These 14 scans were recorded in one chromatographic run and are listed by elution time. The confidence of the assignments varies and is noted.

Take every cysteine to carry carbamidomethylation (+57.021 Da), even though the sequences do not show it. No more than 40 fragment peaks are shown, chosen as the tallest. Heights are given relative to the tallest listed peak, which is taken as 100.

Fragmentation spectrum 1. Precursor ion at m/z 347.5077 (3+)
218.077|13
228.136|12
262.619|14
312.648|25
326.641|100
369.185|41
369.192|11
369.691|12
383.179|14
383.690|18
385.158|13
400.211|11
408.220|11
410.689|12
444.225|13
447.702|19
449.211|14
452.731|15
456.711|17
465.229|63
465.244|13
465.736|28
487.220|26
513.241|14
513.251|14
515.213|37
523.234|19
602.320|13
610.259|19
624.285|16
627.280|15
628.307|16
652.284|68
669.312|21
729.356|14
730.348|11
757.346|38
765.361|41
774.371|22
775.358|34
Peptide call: not identified

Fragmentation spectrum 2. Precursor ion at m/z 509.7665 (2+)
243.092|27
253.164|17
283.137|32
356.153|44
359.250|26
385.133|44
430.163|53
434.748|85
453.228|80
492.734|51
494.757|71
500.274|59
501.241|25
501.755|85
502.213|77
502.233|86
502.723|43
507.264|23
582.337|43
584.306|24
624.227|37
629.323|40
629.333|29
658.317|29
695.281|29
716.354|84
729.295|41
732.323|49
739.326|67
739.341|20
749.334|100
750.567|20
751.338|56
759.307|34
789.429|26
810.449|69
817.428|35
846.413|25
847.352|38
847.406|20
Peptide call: IRTEESQR
Certainty: probable, 90%
Close rivals: none in contention
Ions assigned: 749.334 -> y6+ | 453.228 -> y7++ | 500.274 -> b4+ | 629.323 -> b5+ | 716.354 -> b6+ | 501.241 -> y4-H2O+ | 502.233 -> y4-NH3+ | 732.323 -> y6-NH3+ | 253.164 -> b2-NH3+

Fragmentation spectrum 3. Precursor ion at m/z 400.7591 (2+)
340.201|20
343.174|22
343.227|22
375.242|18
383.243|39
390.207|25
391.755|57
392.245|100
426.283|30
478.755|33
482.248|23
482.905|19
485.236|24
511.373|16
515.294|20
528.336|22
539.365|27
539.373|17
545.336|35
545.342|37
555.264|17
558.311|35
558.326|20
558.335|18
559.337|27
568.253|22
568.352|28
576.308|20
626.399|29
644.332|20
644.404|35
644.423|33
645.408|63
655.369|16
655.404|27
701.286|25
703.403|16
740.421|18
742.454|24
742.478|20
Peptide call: RVAVISR
Certainty: likely, 75%
Close rivals: none in contention
Ions assigned: 375.242 -> y3+ | 545.342 -> y5+ | 644.404 -> y6+ | 426.283 -> b4+ | 539.365 -> b5+ | 626.399 -> b6+ | 511.373 -> a5+ | 391.755 -> p-H2O++ | 392.245 -> p-NH3++

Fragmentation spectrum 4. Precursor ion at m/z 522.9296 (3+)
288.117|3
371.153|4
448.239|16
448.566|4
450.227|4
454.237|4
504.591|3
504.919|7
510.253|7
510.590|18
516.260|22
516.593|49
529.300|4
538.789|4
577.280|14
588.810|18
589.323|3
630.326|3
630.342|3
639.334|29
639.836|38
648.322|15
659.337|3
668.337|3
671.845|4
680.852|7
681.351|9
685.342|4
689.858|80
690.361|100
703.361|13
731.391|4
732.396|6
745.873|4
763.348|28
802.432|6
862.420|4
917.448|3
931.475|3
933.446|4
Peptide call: unidentified

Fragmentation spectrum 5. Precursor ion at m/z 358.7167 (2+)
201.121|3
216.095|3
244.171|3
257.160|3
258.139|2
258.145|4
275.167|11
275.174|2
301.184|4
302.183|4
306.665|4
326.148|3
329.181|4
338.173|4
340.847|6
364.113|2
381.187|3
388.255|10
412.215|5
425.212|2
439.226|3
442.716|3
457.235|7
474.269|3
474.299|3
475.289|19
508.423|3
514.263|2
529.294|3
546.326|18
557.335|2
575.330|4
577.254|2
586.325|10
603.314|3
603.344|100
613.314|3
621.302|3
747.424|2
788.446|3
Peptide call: LGASLQK
Certainty: probable, 95%
Close rivals: none in contention
Ions assigned: 275.174 -> y2+ | 388.255 -> y3+ | 475.289 -> y4+ | 546.326 -> y5+ | 603.344 -> y6+ | 329.181 -> b4+ | 257.160 -> y2-H2O+ | 258.145 -> y2-NH3+ | 529.294 -> y5-NH3+ | 586.325 -> y6-NH3+

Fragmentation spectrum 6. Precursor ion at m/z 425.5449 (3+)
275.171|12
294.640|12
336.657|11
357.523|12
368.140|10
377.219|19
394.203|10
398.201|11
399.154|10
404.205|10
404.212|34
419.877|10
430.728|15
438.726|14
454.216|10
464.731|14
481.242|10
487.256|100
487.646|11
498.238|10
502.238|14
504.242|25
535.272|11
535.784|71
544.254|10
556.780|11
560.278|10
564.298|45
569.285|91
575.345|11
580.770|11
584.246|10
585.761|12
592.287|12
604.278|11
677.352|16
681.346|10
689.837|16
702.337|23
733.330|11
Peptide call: no reliable match

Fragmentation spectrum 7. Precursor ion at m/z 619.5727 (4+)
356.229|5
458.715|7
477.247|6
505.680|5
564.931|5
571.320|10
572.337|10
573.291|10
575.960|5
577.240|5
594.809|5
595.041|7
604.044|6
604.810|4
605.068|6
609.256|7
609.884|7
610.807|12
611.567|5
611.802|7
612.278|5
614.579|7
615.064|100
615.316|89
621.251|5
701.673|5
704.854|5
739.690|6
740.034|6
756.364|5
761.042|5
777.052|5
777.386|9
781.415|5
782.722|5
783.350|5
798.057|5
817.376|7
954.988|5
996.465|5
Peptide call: no peptide assigned

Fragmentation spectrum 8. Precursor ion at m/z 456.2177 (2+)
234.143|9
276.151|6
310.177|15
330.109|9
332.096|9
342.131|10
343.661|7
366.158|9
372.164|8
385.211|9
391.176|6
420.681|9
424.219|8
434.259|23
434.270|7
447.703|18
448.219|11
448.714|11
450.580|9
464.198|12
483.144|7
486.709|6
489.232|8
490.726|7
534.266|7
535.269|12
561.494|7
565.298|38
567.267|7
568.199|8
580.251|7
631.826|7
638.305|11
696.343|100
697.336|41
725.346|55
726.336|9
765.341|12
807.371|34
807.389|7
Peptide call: SQMMSISK
Certainty: probable, 90%
Close rivals: none in contention
Ions assigned: 234.143 -> y2+ | 434.259 -> y4+ | 565.298 -> y5+ | 696.343 -> y6+ | 765.341 -> b7+ | 807.371 -> y7-NH3+ | 330.109 -> b3-NH3+ | 447.703 -> p-NH3++

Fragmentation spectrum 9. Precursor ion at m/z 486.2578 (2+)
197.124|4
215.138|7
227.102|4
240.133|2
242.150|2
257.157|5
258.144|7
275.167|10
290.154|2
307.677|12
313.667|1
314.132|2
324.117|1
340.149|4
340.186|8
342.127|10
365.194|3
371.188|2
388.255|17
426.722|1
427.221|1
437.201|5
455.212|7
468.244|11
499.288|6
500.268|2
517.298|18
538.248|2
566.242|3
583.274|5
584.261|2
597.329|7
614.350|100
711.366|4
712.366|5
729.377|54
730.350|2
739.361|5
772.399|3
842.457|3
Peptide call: (-17.03)-QTIEELQK
Certainty: likely, 65%
Close rivals: none in contention
Ions assigned: 275.167 -> y2+ | 388.255 -> y3+ | 517.298 -> y4+ | 455.212 -> b4+ | 584.261 -> b5+ | 258.144 -> y2-NH3+ | 499.288 -> y4-H2O+ | 500.268 -> y4-NH3+ | 842.457 -> y7-H2O+ | 437.201 -> b4-H2O+ | 566.242 -> b5-H2O+ | 427.221 -> a4+

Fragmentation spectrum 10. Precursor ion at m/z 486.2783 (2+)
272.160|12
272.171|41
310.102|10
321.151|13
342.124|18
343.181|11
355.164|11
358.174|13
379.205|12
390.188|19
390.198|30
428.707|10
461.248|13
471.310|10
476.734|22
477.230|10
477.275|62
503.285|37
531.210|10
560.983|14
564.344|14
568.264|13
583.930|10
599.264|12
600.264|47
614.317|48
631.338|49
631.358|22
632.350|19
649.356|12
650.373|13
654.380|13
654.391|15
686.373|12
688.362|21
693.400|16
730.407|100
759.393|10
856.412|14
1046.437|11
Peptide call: QIVQIENK
Certainty: probable, 85%
Close rivals: none in contention
Ions assigned: 390.198 -> y3+ | 503.285 -> y4+ | 631.338 -> y5+ | 730.407 -> y6+ | 614.317 -> y5-NH3+ | 564.344 -> b5-H2O+ | 693.400 -> b6-H2O+ | 477.275 -> p-H2O++

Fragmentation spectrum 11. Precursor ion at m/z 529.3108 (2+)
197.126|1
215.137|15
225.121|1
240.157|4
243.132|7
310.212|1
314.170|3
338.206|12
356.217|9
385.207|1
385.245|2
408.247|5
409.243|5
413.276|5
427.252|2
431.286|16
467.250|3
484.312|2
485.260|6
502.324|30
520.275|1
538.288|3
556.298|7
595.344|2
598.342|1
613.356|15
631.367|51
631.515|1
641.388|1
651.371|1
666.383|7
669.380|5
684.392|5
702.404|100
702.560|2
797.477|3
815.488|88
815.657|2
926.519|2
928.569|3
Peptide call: LEIITNLNK
Certainty: unlikely, 30%
Close rivals: none in contention
Ions assigned: 702.404 -> y6+ | 815.488 -> y7+ | 408.247 -> y7++ | 243.132 -> b2+ | 356.217 -> b3+ | 684.392 -> b6+ | 797.477 -> b7+ | 926.519 -> y8-H2O+ | 225.121 -> b2-H2O+ | 338.206 -> b3-H2O+ | 666.383 -> b6-H2O+ | 215.137 -> a2+

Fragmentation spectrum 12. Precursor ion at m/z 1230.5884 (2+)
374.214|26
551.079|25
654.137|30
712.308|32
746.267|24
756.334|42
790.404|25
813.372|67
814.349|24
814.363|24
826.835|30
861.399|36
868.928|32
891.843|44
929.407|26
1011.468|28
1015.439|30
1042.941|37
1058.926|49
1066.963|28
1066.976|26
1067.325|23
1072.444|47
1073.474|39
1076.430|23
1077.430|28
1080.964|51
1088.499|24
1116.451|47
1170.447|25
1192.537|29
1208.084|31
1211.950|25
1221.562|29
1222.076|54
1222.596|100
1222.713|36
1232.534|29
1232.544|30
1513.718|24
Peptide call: unassigned

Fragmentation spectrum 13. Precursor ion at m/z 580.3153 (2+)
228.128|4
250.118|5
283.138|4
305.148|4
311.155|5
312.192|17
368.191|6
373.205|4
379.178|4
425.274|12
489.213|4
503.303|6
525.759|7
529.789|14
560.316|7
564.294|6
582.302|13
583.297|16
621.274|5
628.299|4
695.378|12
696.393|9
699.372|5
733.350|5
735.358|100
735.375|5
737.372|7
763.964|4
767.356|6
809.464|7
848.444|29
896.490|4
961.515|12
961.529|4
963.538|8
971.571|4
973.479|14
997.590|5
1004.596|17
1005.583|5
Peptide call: TPLLPNYWR
Certainty: likely, 80%
Close rivals: none in contention
Ions assigned: 735.358 -> y5+ | 848.444 -> y6+ | 961.529 -> y7+ | 529.789 -> y8++ | 312.192 -> b3+ | 425.274 -> b4+ | 621.274 -> y4-NH3+

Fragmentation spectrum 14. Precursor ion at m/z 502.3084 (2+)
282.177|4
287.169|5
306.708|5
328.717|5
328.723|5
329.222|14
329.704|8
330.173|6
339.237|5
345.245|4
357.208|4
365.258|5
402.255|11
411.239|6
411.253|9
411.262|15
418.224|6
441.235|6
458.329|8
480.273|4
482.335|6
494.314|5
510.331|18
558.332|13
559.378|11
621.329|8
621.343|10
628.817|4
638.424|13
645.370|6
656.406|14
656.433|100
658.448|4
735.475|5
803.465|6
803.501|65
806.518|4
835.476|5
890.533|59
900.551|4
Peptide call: unassigned

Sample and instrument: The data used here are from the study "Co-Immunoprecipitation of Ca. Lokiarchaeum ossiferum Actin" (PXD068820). Origin (species): Candidatus Lokiarchaeum ossiferum. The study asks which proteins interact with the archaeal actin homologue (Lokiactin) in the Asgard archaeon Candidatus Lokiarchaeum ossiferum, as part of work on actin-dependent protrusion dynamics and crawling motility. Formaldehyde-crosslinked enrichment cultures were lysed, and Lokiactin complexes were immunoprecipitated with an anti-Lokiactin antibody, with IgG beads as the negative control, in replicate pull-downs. Digestion of the proteins employed trypsin. Which instrument? timsTOF HT.